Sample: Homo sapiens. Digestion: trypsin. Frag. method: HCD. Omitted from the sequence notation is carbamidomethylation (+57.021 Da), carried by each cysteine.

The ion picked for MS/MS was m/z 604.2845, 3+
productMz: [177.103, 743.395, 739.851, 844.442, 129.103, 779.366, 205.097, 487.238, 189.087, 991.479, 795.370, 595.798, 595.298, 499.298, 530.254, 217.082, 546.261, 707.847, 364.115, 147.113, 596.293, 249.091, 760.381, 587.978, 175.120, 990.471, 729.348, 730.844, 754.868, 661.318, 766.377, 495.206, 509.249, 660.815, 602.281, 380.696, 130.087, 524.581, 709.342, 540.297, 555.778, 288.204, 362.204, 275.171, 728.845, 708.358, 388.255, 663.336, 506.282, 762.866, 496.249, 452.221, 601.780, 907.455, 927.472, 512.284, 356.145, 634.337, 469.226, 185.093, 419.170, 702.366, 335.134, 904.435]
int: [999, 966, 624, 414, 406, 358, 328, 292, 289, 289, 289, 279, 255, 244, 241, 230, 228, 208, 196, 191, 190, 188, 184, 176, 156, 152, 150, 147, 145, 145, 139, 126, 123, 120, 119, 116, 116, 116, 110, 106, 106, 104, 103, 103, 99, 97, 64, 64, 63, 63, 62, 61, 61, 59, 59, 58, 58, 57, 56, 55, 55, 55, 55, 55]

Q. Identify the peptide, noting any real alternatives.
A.
* GFQGTTQTSHGSLM[+15.9949]TNK (prob. 0.99)

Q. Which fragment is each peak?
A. y(1)-H2O+ (129.103); y(1)-NH3+ (130.087); y(1)+ (147.113); a(2)+ (177.103); b(2)+ (205.097); y(3)+ (362.204); y(8)++ (452.221); y(10)++ (546.261); y(11)-NH3++ (601.780); y(12)++ (660.815); y(12)++ iso1 (661.318); y(14)-CH4SO++ (707.847); y(14)-H2O++ (730.844); y(14)++ (739.851); y(7)+ (766.377); y(15)-NH3++ (795.370); y(9)+ (990.471)

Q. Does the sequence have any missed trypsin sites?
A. Zero.